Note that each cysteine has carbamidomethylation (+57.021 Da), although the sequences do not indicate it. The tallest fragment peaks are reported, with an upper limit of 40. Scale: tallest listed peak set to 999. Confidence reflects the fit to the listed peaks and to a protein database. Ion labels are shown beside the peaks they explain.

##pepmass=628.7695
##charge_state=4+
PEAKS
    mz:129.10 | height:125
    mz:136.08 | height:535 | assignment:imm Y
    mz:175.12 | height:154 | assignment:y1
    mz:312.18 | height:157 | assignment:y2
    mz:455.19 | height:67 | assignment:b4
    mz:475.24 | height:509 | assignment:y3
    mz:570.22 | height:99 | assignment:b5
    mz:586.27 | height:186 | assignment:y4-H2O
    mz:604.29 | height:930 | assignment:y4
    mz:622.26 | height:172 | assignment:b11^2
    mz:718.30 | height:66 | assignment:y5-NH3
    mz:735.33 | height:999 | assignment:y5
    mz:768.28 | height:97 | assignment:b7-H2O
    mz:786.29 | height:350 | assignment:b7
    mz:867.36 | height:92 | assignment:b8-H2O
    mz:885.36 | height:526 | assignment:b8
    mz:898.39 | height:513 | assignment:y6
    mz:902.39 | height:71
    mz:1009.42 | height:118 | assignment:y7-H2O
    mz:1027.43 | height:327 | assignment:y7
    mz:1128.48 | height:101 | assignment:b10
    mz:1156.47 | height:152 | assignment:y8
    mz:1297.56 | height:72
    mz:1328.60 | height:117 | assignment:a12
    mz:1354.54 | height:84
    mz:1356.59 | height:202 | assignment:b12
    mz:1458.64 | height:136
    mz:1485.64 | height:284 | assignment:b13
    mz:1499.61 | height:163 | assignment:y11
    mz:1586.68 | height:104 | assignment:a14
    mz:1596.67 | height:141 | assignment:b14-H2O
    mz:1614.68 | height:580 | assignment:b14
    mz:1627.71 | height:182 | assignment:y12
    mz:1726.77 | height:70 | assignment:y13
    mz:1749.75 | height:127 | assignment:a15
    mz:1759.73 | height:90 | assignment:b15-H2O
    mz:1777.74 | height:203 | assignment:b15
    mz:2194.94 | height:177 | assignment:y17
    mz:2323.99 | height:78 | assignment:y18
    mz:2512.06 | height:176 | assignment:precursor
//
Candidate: STEHDSEVKDDLEEYMEYHR
Probability: 0.99
Alternatives: n/a
Mods: none | Intensity explained: 95% | Bond coverage: 17 of 19 | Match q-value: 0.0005 | Taxon: Trichoplusia ni | Order not fixed by the main ion series: S1-T2, S6-E7

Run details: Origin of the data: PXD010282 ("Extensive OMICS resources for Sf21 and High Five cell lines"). Organisms in this study: Spodoptera frugiperda and Trichoplusia ni. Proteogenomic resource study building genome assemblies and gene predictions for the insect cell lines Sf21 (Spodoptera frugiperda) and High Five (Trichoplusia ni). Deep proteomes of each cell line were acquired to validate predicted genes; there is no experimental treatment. Sample conditions: strain: High Five; material: cells; extract: tryptic peptides, high pH reversed-phase prefractionated; method: MaxQuant Andromeda peak list, HCD FTMS. Proteolytic enzyme: trypsin. Note that fragments of known charge are reported as if singly charged.